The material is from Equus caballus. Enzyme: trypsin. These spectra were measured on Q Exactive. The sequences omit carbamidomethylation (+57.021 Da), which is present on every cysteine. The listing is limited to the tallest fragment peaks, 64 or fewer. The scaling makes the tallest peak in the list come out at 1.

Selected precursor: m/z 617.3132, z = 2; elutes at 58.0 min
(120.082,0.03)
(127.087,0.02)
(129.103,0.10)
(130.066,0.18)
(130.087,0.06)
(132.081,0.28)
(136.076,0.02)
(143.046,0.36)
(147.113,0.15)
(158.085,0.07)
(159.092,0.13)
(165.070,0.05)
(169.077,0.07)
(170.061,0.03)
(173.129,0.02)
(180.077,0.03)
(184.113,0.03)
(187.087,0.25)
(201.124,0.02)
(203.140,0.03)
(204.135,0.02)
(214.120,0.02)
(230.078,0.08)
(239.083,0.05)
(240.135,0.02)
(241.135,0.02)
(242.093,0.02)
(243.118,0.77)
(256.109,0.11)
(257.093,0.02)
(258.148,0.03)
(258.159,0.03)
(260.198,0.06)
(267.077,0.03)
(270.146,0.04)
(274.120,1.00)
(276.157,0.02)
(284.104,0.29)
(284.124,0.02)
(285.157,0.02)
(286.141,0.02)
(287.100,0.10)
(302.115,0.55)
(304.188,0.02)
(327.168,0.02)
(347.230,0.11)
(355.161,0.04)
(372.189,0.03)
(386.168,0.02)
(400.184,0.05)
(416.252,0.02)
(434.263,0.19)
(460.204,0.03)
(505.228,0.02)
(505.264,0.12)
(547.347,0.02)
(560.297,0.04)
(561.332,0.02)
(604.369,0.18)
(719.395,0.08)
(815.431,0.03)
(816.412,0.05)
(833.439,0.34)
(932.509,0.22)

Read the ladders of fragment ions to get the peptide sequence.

In neutral form, the 2+ precursor at m/z 617.3132 has a mass of 1232.612 Da.

From the C-terminus, the y series, with water plus one proton (19.018) as its origin:
y1 147.113: +128.095 = K
y2 260.198: +113.085 = L/I
y3 347.230: +87.032 = S
y4 434.263: +87.033 = S
y5 547.347: +113.084 = L/I
y6 604.369: +57.022 = G
y7 719.395: +115.026 = D
y8 833.439: +114.044 = N
y9 932.509: +99.070 = V
From the final y ion to the full peptide (MH+): 301.11 = tentatively D + W, order unknown

These singly charged ions give only part of the sequence: [gap 301.11]VNDGLSSLK. L = Leu or Ile.

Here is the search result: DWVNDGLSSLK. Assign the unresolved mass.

301.11: DW, 301.106 by calculation
Total: 1232.604 Da calculated, 1232.612 Da from the precursor.

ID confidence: high, 99%
Peaks accounted for:
129.103 → y1-H2O
130.087 → y1-NH3
147.113 → y1
159.092 → immonium W
173.129 → internal LS-CO
201.124 → internal LS
214.120 → internal VN
230.078 → internal ND
240.135 → internal GLS-H2O
258.148 → internal GLS
260.198 → y2
274.120 → a2
284.104 → b2-H2O
286.141 → internal DGL
287.100 → internal NDG
302.115 → b2
347.230 → y3
386.168 → internal VNDG
400.184 → internal NDGL
416.252 → y4-H2O
434.263 → y4
547.347 → y5
604.369 → y6
719.395 → y7
815.431 → y8-H2O
816.412 → y8-NH3
833.439 → y8
932.509 → y9